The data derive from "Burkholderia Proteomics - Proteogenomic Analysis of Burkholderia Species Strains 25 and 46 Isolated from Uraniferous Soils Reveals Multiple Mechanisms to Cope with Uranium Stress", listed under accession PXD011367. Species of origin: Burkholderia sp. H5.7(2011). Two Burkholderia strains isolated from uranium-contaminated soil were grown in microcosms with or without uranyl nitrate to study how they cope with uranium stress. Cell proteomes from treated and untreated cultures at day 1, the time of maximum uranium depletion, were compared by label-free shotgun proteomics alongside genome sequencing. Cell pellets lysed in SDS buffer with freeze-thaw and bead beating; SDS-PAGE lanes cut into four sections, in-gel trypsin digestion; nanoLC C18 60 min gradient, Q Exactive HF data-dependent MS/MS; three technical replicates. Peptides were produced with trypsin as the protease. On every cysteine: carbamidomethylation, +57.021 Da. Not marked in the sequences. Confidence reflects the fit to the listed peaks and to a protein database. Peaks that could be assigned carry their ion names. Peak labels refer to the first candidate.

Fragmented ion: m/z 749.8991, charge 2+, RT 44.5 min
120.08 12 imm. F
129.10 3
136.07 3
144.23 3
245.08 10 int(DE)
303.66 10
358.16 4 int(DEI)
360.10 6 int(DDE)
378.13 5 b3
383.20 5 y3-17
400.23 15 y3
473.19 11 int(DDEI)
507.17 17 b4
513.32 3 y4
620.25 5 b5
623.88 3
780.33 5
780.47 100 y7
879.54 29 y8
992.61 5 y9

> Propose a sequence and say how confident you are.
FDDEIVPVAIPQR - 99%

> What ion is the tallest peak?
What appears at m/z 780.47 is y7, namely the last 7 residues (PVAIPQR), charge 1+.

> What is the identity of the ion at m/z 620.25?
Peak m/z 620.25 -> b5: the first 5 residues (FDDEI), charge 1+.

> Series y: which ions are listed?
y3, y4, y7, y8 and y9.

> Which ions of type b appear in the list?
b3, b4 and b5.